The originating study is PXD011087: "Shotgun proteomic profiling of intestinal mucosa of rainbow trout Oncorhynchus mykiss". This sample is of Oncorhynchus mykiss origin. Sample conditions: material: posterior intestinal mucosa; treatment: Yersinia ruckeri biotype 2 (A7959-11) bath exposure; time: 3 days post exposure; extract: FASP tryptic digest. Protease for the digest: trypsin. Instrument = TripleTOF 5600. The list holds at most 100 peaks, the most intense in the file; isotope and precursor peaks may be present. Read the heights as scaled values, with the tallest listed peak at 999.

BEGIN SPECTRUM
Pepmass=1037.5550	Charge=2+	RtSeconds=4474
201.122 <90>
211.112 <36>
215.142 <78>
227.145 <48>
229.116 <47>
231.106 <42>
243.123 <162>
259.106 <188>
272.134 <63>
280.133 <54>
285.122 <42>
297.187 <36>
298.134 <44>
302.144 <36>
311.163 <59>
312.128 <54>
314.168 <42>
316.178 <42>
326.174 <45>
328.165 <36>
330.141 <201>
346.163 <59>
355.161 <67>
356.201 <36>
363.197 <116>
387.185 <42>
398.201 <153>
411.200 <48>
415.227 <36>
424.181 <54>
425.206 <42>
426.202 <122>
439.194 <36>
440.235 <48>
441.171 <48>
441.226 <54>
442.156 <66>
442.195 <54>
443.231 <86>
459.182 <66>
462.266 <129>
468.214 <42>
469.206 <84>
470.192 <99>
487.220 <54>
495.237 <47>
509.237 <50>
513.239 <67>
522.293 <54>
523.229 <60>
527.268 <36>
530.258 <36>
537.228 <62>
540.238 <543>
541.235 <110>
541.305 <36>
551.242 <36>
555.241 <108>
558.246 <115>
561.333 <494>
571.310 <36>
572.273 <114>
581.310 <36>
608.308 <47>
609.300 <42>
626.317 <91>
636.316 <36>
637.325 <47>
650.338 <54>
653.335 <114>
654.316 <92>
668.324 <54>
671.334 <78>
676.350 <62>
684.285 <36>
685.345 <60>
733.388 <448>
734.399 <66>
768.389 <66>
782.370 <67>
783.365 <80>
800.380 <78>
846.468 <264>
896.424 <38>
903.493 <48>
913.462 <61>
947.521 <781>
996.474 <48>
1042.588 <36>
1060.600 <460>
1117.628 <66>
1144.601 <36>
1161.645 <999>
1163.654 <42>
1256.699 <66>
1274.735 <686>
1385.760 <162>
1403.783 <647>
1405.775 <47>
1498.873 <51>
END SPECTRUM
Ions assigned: 363.197 y3+ +STR, 462.266 y4+ +V, 561.333 y5+ +V, 676.350 y6+ +D, 733.388 y7+ +G, 846.468 y8+ +L, 947.521 y9+ +T, 1060.600 y10+ +L, 1161.645 y11+ +T, 1274.735 y12+ +L, 1403.783 y13+ +E, 229.116 b2+ +EV, 487.220 b5+ +SGN, 558.246 b6+ +A, 671.334 b7+ +L, 800.380 b8+ +E, 913.462 b9+ +L, 1042.588 y10-H2O+, 522.293 y10-NH3++, 1144.601 y11-NH3+, 1256.699 y12-H2O+, 1385.760 y13-H2O+, 1498.873 y14-H2O+, 211.112 b2-H2O+, 298.134 b3-H2O+, 355.161 b4-H2O+, 469.206 b5-H2O+, 470.192 b5-NH3+, 540.238 b6-H2O+, 653.335 b7-H2O+, 654.316 b7-NH3+, 782.370 b8-H2O+, 783.365 b8-NH3+, 896.424 b9-NH3+, 201.122 a2+, 530.258 a6+, 314.168 internal ALE, 330.141 internal SGNA, 387.185 internal TLGD
Candidate: EVSGNALELTLTLGDVVSTR, very high, 99%
Explained intensity: 67%
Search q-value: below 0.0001
Residues the ladder does not order: E1-V2, S3-N5, S18-R20